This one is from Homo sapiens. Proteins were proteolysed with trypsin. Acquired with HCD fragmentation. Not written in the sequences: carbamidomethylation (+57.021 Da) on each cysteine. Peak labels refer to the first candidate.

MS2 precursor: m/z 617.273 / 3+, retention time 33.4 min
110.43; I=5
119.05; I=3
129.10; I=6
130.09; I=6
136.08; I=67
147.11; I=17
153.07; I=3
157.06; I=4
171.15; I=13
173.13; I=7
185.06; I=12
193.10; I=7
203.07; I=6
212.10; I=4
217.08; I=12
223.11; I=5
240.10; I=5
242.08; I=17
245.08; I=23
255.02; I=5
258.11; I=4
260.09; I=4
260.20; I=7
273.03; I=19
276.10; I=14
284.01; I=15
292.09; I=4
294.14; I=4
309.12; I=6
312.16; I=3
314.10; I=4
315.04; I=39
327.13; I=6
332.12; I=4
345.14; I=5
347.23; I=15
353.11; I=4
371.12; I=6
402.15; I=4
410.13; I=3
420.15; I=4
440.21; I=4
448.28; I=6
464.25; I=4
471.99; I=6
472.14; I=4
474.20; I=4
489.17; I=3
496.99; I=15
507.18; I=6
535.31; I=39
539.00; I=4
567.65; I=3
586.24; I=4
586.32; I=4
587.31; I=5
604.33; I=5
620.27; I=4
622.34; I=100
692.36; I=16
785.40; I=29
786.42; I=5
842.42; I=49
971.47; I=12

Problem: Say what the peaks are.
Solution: y(1) (147.11), y(2) (260.20), y(3) (347.23), y(4) (448.28), y(5) (535.31), y(6) (622.34), y(7) (785.40), y(8) (842.42), y(9) (971.47), b(3) (292.09), b(4) (420.15), b(6) (620.27), y(1)-H2O (129.10), y(1)-NH3 (130.09), y(6)-H2O (604.33), b(4)-H2O (402.15), b(5)-H2O (489.17), internal SD-H2O (185.06), internal SD (203.07), internal DE-CO (217.08), internal GSD-H2O (242.08), internal DE (245.08), internal GSD (260.09), internal M(+15.99)Q (276.10), immonium Y (136.08)

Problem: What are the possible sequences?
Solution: {"GSM(+15.99)QSLGSDEGYSSTSIK": 0.99}

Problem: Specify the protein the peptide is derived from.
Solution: Max dimerization protein 1 (MXD1, Q05195), residues 190 to 207.

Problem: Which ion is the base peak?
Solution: m/z 622.34 is y(6): the last 6 residues (SSTSIK), charge 1+.

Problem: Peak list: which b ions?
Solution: b3, b4 and b6.

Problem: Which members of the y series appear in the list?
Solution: y1, y2, y3, y4, y5, y6, y7, y8 and y9.